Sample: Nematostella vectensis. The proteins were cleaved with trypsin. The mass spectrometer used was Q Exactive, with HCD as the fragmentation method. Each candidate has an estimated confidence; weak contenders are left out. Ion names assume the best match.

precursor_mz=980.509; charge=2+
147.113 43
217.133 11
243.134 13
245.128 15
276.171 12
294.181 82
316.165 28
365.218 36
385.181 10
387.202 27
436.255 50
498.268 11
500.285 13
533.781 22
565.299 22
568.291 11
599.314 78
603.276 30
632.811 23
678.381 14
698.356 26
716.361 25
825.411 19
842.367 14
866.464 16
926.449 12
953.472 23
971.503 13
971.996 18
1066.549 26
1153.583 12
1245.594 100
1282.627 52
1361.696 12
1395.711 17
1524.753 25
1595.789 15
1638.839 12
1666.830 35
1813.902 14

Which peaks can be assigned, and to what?
y1 147.113; y2 294.181; y3 365.218; y4 436.255; y5 565.299; y6 678.381; y12 1361.696; y15++ 866.464; b3 385.181; b4 498.268; b5 599.314; b7 825.411; b8 953.472; b9 1066.549; b9++ 533.781; b10 1153.583; b11 1282.627; b12 1395.711; b12++ 698.356; b13 1524.753; b14 1595.789; b15 1666.830; b16 1813.902; y2-H2O 276.171; b10-H2O++ 568.291; b11-H2O++ 632.811; a15 1638.839; precursor-H2O++ 971.503; precursor-NH3++ 971.996; EI internal 243.134

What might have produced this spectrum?
[Acetyl]-ADRLTPEQLSEIEAAFK, near certain, 99%

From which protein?
EF-hand domain-containing protein (NEMVEDRAFT_v1g161862, A7RRE8), residues 2 to 18.

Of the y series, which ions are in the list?
y1, y2, y3, y4, y5, y6, y12 and y15.

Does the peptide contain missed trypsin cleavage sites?
1 altogether: after R3.

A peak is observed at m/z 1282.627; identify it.
Ion: b11. m/z: 1282.627. Corresponds to the first 11 residues (ADRLTPEQLSE), charge 1+.